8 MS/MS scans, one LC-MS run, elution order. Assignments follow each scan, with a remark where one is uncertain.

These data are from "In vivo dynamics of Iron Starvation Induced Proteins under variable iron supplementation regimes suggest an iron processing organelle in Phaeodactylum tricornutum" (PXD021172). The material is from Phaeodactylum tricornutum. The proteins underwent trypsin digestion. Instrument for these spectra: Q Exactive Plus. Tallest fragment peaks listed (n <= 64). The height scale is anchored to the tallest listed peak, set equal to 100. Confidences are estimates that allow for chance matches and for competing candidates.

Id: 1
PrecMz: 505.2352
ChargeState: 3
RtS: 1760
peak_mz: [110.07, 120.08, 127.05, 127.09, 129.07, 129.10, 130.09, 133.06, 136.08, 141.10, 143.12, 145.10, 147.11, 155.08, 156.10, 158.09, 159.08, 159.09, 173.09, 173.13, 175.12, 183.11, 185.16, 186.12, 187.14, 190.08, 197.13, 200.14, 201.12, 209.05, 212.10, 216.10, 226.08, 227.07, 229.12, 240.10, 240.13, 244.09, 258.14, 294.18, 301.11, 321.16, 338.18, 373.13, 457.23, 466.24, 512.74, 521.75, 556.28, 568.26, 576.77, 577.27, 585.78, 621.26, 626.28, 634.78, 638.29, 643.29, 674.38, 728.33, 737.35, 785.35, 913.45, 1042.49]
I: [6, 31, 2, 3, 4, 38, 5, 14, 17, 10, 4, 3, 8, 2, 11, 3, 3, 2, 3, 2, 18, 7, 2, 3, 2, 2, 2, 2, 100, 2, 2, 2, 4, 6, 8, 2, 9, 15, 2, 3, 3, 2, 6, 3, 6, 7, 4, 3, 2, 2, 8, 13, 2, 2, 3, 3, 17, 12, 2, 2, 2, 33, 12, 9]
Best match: DIDQEKFD[Carbamidomethyl]QYR, medium
Observed mass: 1512.684 Da
Assigned peaks: 120.08 = imm F; 136.08 = imm Y; 158.09 = y1-NH3; 175.12 = y1; 201.12 = a2; 216.10 = internal DQ-CO; 229.12 = b2; 240.13 = internal EK-H2O; 244.09 = internal DQ; 258.14 = internal EK; 301.11 = internal D[Carbamidomethyl]Q; 321.16 = y2-NH3; 338.18 = y2; 373.13 = internal DQE; 457.23 = y6^2; 466.24 = y3; 512.74 = y7-H2O^2; 521.75 = y7^2; 576.77 = y8-H2O^2; 577.27 = y8-NH3^2; 585.78 = y8^2; 621.26 = y4-NH3; 634.78 = y9-NH3^2; 638.29 = y4; 643.29 = y9^2; 785.35 = y5; 913.45 = y6; 1042.49 = y7

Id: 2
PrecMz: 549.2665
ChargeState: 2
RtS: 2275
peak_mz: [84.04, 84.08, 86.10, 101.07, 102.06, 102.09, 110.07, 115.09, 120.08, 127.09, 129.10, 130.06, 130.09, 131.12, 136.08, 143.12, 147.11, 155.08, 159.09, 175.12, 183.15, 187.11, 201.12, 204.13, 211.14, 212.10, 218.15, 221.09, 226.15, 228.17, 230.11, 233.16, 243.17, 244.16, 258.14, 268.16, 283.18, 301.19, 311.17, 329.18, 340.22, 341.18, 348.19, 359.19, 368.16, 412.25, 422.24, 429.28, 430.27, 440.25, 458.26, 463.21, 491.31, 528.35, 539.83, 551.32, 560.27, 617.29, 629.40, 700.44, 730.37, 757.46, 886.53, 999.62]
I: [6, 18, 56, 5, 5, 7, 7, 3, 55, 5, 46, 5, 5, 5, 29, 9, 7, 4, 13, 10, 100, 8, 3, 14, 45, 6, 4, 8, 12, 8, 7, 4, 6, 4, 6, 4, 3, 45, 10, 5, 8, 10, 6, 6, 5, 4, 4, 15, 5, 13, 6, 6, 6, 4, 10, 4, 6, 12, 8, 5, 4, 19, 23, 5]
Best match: YGFIGPN[Deamidated]GSGK, high
Chemical formula: C50H72N12O16 | Error: -0.4 ppm | Intensity explained: 36% | Protein: AAA+ ATPase domain-containing protein (PTTT1_LOCUS1341, A0A8J9X017) | Location: 129-139 | Observed mass: 1096.518 Da
Assigned peaks: 84.08 = imm K-NH3; 86.10 = imm L/I; 120.08 = imm F; 129.10 = y1-H2O; 130.09 = y1-NH3; 136.08 = imm Y; 147.11 = y1; 187.11 = y2-NH3; 204.13 = y2; 221.09 = b2; 268.16 = internal IGP; 348.19 = y4; 368.16 = b3; 463.21 = y5; 560.27 = y6; 617.29 = y7; 730.37 = y8

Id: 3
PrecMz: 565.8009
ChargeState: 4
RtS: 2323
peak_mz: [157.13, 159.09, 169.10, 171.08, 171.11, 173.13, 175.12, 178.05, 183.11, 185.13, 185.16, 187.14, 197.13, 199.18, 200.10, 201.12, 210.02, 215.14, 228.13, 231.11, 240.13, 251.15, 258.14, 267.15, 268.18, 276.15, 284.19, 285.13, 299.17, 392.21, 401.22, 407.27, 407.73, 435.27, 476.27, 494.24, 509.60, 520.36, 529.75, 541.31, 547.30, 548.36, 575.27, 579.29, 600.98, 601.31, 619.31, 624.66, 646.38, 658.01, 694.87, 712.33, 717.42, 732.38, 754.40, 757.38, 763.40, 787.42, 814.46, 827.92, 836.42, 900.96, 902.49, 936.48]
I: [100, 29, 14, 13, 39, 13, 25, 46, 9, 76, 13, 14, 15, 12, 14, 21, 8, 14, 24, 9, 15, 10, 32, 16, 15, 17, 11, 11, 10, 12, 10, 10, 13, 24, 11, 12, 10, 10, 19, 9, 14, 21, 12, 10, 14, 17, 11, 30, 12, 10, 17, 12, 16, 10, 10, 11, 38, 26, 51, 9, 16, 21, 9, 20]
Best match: LAVAGAFH[Carbamidomethyl]TDFMKPAVASLEK, very low; alternatively LAVAGAFHTD[Carbamidomethyl]FMKPAVASLEK, very low
Observed mass: 2259.174 Da
Assigned peaks for the leading candidate: 157.13 = a2; 185.13 = b2; 200.10 = internal AGA; 228.13 = internal VAG; 258.14 = y2-H2O; 276.15 = y2; 284.19 = b3; 299.17 = internal AVAG; 407.73 = y8^2; 476.27 = y4; 547.30 = y5; 624.66 = b18^3; 646.38 = y6; 717.42 = y7; 763.40 = b14-H2O^2; 814.46 = y8; 936.48 = b18^2

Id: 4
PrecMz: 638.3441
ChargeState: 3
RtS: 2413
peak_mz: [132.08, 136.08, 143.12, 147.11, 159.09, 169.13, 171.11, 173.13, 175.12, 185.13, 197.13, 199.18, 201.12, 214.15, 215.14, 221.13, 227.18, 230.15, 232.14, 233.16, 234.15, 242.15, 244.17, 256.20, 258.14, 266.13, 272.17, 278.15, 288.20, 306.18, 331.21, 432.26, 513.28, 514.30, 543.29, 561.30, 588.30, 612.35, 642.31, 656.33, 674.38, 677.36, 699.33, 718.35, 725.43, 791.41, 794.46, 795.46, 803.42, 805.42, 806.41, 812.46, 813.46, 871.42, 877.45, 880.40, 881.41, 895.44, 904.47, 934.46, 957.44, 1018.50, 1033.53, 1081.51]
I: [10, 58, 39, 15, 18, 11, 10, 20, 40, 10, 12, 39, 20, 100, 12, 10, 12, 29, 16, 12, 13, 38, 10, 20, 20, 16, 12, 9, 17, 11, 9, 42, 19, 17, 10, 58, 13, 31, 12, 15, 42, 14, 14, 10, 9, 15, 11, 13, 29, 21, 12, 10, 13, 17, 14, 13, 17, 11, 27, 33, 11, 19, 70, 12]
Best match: ILSQHQTSLTELETVGR selected as M+1, high
Chemical formula: C81H138N24O29 | Intensity explained: 28% | Protein: Nucleoporin NSP1-like C-terminal domain-containing protein (PTTT1_LOCUS17489, A0A8J9T186) | Location: 477-493 | Observed mass: 1912.010 Da (M+1 peak)
Assigned peaks: 175.12 = y1; 199.18 = a2; 227.18 = b2; 232.14 = y2; 258.14 = internal TVG; 331.21 = y3; 432.26 = y4; 543.29 = y5-H2O; 561.30 = y5; 674.38 = y6; 791.41 = b14^2; 803.42 = y7; 877.45 = b8-H2O; 904.47 = y8

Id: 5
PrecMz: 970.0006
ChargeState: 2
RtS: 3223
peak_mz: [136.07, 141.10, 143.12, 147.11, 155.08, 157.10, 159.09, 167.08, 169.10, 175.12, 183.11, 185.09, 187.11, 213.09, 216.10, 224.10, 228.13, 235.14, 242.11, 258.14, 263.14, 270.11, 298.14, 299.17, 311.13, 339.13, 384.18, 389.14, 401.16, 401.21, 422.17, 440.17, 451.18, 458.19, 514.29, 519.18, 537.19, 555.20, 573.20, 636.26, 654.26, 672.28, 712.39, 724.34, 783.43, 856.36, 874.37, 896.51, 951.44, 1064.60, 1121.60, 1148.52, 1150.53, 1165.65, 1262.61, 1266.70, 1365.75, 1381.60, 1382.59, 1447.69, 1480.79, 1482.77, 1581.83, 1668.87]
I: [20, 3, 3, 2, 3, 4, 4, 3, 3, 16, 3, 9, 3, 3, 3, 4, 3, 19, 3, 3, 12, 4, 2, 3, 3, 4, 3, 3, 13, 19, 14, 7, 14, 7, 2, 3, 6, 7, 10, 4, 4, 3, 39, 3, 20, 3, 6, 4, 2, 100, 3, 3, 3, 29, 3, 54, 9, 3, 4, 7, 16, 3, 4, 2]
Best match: DGPSTDVTTPALAPTLPER selected as M+1, high
Chemical formula: C83H136N22O31 | Intensity explained: 71% | Protein: PWI domain-containing protein (PTTT1_LOCUS30968, A0A8J9T8Q7) | Location: 134-152 | Observed mass: 1937.987 Da (M+1 peak)
Assigned peaks: 141.10 = internal PA-CO; 155.08 = internal GP; 157.10 = internal PS-CO; 167.08 = internal PS-H2O; 169.10 = internal PA; 175.12 = y1; 185.09 = internal PS; 242.11 = a3; 270.11 = b3; 339.13 = b4-H2O; 384.18 = y3-NH3; 401.16 = internal PSTD; 401.21 = y3; 440.17 = b5-H2O; 458.19 = b5; 514.29 = y4; 555.20 = b6-H2O; 573.20 = b6; 654.26 = b7-H2O; 672.28 = b7; 712.39 = y6; 783.43 = y7; 856.36 = b9-H2O; 874.37 = b9; 896.51 = y8; 1064.60 = y10; 1165.65 = y11; 1266.70 = y12; 1365.75 = y13; 1480.79 = y14; 1581.83 = y15; 1668.87 = y16

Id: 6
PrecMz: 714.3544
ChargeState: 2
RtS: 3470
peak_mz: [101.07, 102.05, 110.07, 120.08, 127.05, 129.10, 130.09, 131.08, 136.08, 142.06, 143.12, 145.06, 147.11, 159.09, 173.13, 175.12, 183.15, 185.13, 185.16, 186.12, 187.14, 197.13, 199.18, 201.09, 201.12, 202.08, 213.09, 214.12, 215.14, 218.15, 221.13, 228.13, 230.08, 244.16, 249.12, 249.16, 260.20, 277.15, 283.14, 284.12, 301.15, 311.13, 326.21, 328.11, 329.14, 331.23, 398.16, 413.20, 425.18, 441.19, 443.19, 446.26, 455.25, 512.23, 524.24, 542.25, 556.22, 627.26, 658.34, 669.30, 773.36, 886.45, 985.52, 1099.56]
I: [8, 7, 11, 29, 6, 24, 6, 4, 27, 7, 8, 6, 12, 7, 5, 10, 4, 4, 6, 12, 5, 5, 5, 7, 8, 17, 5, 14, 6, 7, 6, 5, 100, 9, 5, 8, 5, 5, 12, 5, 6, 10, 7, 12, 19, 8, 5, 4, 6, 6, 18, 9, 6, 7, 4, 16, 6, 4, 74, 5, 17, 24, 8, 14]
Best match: [Carbamidomethyl]-DGVNVLDPDDLAK, low; alternatively D[Carbamidomethyl]GVNVLDPDDLAK, very low
Observed mass: 1426.694 Da
Assigned peaks for the leading candidate: 129.10 = y1-H2O; 130.09 = y1-NH3; 145.06 = a1; 147.11 = y1; 185.13 = internal LA; 186.12 = internal VN-CO; 201.12 = y2-NH3; 202.08 = a2; 213.09 = internal DP; 214.12 = internal VN; 218.15 = y2; 230.08 = b2; 301.15 = a3; 311.13 = b3-H2O; 328.11 = internal DPD; 329.14 = b3; 331.23 = y3; 425.18 = b4-H2O; 441.19 = internal LDPD; 443.19 = b4; 446.26 = y4; 512.23 = internal PDDLA; 524.24 = b5-H2O; 542.25 = b5; 658.34 = y6; 773.36 = y7; 886.45 = y8; 985.52 = y9; 1099.56 = y10

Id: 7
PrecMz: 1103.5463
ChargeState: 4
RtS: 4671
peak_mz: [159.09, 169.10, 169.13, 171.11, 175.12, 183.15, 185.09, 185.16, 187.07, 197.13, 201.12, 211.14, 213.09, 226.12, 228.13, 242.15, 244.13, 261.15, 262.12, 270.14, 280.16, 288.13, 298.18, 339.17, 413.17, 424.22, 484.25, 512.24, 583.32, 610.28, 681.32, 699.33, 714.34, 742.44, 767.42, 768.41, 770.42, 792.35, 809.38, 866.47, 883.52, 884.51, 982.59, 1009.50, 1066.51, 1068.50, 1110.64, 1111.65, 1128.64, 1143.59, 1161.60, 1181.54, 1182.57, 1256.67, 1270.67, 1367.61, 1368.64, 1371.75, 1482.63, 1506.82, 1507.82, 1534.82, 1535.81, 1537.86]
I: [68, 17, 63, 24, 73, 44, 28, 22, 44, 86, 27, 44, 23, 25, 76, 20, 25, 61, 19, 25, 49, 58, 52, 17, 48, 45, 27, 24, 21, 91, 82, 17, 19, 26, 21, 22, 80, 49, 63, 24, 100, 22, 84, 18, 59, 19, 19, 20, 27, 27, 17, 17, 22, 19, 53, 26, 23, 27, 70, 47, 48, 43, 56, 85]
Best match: GVNRFPVLVQFNYPVTWVVTTPSNNVN[Deamidated]GEDGTVQAGEYNK, fairly high
Chemical formula: C198H296N52O63 | Error: +0.1 ppm | Intensity explained: 69% | Protein: PsbP C-terminal domain-containing protein (PTTT1_LOCUS44859, A0A8J9T4G4) | Location: 134-173 | Observed mass: 4410.156 Da
Assigned peaks: 159.09 = imm W; 169.13 = internal PV-CO; 185.09 = internal PS; 187.07 = internal GE; 197.13 = internal PV; 201.12 = internal VT; 228.13 = internal VQ; 244.13 = y2-NH3; 261.15 = y2; 262.12 = internal FN; 280.16 = internal PVT-H2O; 288.13 = internal TW; 298.18 = internal PVT; 413.17 = internal PSNN; 424.22 = y3; 484.25 = internal PVTW; 512.24 = internal PSNNV; 583.32 = internal PVTWV; 610.28 = y5; 681.32 = y6; 770.42 = b7; 792.35 = y7-NH3; 809.38 = y7; 866.47 = b8-NH3; 883.52 = b8; 982.59 = b9; 1009.50 = y9; 1066.51 = y10; 1110.64 = b10; 1111.65 = b10+i; 1181.54 = y11; 1367.61 = y13; 1371.75 = b12; 1482.63 = y14; 1506.82 = a13; 1507.82 = a13+i; 1534.82 = b13

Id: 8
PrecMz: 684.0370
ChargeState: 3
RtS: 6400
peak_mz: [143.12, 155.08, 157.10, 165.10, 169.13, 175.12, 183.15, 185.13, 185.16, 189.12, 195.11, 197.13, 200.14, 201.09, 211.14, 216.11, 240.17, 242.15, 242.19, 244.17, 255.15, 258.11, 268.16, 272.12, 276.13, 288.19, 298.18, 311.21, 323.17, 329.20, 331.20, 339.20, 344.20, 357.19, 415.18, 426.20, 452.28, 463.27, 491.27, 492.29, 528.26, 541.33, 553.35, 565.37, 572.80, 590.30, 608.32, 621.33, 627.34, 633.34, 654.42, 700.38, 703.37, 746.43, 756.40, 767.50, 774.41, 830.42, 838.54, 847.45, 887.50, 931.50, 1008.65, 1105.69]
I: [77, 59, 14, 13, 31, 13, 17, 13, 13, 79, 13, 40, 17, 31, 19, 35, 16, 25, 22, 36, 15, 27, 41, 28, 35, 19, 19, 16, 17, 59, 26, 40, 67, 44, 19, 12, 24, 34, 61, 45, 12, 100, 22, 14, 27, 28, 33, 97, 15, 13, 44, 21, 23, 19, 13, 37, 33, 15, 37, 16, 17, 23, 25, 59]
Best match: FQGSAVLALQEAAEAYLVGL, fairly high
Chemical formula: C94H148N22O29 | Error: +5.3 ppm | Intensity explained: 11% | Protein: Histone H3 (PTTT1_LOCUS54004, A0A8J9SK57) | Location: 85-104 | Observed mass: 2049.089 Da
Assigned peaks: 189.12 = y2; 276.13 = b2; 288.19 = y3; 703.37 = b7; 756.40 = b8-H2O; 774.41 = b8; 887.50 = b9